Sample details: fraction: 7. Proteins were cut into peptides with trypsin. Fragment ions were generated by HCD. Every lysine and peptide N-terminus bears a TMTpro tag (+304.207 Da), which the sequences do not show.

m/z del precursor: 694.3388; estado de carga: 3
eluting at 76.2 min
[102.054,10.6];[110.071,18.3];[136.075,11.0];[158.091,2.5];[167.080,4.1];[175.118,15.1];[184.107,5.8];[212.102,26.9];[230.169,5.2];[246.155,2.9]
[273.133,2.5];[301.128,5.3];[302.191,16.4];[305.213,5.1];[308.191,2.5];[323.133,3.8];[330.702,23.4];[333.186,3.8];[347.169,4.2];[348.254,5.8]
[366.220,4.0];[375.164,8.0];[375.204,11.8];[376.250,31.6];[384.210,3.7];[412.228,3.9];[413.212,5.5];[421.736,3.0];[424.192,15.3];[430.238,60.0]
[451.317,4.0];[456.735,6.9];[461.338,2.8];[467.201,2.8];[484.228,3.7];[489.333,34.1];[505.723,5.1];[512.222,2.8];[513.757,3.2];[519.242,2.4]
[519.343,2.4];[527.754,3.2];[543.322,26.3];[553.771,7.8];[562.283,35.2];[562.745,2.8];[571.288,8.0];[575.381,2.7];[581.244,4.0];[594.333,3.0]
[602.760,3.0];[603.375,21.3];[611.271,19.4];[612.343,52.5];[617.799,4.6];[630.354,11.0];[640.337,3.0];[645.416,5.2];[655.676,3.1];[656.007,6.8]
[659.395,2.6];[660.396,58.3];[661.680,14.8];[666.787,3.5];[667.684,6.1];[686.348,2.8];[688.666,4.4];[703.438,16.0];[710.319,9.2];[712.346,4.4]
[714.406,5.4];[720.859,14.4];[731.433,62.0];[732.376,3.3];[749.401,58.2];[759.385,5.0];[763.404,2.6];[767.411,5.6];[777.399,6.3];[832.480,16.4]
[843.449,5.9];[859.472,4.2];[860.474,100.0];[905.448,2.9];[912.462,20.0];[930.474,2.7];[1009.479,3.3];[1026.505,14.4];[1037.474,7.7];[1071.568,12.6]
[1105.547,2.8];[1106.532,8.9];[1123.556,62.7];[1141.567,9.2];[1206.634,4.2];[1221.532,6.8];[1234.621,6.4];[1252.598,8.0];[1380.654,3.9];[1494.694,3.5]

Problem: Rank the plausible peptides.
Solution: ALNGAEPNYHS(ph)LPSAR, probability 0.99

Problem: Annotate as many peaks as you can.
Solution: 102.054 (Imm-E); 110.071 (Imm-H); 136.075 (Imm-Y); 158.091 (y1-NH3); 175.118 (y1); 184.107 (int. PN-CO); 212.102 (int. PN); 246.155 (y2); 273.133 (int. YH-CO); 301.128 (int. YH); 305.213 (whole tag); 333.186 (y3); 348.254 (a1); 375.164 (int. PNY); 375.204 (y7-H3PO4^2); 376.250 (b1); 412.228 (y4-H2O); 413.212 (y4-NH3); 424.192 (y7^2); 430.238 (y4); 456.735 (y8-H3PO4^2); 461.338 (a2); 489.333 (b2); 505.723 (y8^2); 512.222 (int. PNYH); 513.757 (y9-H3PO4^2); 543.322 (y5); 562.283 (y10-H3PO4^2); 562.745 (y9^2); 575.381 (a3); 602.760 (y10-NH3^2); 603.375 (b3); 611.271 (y10^2); 612.343 (y6-H3PO4); 660.396 (b4); 661.680 (precursor-H3PO4^3); 666.787 (y11-H2O^2); 686.348 (b10^2); 688.666 (precursor-NH3^3); 703.438 (a5); 710.319 (y6); 714.406 (b5-NH3); 720.859 (b11-H3PO4^2); 731.433 (b5); 749.401 (y7-H3PO4); 777.399 (b12-H3PO4^2); 832.480 (a6); 843.449 (b6-NH3); 860.474 (b6); 912.462 (y8-H3PO4); 1026.505 (y9-H3PO4); 1071.568 (b8); 1123.556 (y10-H3PO4); 1206.634 (a9); 1221.532 (y10); 1234.621 (b9); 1252.598 (y11-H3PO4); 1380.654 (y13-H3PO4); 1494.694 (y14-H3PO4)

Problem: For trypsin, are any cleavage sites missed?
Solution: No.

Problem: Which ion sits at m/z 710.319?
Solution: The ion y6 gives the peak at m/z 710.319; it corresponds to the last 6 residues (SLPSAR), charge 1+.

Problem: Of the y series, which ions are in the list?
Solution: y1, y2, y3, y4, y5, y6, y7, y8, y9 and y10.

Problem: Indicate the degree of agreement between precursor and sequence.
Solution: The mass error is -5.7 ppm, as the calculated m/z is 694.3427.